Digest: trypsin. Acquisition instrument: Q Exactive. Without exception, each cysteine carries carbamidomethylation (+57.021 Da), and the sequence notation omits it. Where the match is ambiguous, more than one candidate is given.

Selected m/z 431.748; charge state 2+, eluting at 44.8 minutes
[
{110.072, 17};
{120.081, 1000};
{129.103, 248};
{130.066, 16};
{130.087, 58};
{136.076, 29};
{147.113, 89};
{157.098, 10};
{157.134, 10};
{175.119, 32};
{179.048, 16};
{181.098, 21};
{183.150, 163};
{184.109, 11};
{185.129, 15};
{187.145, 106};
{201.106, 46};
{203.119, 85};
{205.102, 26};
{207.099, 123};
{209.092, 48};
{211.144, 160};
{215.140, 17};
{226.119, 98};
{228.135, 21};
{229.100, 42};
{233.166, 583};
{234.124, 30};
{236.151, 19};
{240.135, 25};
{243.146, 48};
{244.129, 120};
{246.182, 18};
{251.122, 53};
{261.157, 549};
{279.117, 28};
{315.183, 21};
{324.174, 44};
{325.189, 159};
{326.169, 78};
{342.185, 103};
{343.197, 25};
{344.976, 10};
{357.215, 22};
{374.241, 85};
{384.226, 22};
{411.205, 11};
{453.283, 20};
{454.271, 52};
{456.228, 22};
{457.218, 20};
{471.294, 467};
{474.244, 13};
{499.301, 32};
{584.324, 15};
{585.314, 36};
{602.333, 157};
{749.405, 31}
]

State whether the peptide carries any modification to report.
No, none.

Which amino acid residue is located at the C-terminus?
That is lysine (K).

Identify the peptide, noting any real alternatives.
1) LFMPLNK, probability 0.99

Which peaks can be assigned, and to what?
* 120.081 = imm(F)
* 233.166 = a(2)
* 261.157 = b(2)
* 471.294 = y(4)
* 129.103 = y(1)-H2O
* 183.150 = int. PL-CO
* 211.144 = int. PL
* 325.189 = int. PLN
* 602.333 = b(5)
* 244.129 = y(2)-NH3
* 342.185 = int. MPL
* 147.113 = y(1)
* 374.241 = y(3)
* 130.087 = y(1)-NH3
* 251.122 = int. FM-CO
* 454.271 = y(4)-NH3
* 243.146 = y(2)-H2O
* 201.106 = int. MP-CO
* 229.100 = int. MP
* 585.314 = y(5)-NH3
* 749.405 = y(6)
* 279.117 = int. FM
* 456.228 = int. MPLN
* 357.215 = y(3)-NH3
* 228.135 = int. LN
* 453.283 = y(4)-H2O
* 236.151 = y(4)^2
* 584.324 = b(5)-H2O

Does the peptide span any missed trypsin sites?
There are none.

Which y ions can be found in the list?
y1, y3, y4 and y6.

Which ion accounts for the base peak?
The annotation at m/z 120.081 is imm(F), which stands for the immonium ion of phenylalanine.

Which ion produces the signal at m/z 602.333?
The peak at m/z 602.333 is assigned to b(5), which represents the first 5 residues (LFMPL), charge 1+.